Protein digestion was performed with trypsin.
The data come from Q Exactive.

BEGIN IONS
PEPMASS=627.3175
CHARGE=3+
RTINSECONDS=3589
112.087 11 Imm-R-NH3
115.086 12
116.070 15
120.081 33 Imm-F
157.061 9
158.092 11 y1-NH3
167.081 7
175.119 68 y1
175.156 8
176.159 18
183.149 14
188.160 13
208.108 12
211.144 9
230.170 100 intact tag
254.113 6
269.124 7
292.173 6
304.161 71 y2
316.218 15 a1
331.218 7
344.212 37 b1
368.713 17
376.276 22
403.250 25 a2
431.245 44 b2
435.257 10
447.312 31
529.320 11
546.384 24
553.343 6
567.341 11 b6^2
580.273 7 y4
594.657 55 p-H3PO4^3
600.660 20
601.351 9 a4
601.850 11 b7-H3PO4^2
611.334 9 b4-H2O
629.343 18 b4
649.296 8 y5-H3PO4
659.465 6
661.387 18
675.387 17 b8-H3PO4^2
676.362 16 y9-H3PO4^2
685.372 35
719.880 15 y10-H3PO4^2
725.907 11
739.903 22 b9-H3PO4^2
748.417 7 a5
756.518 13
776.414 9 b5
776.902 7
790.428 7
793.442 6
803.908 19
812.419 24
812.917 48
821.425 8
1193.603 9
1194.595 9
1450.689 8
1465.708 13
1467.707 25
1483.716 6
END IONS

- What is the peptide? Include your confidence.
  1. (tmt)-NSPTFK(tmt)S(ph)FEER, probability 99%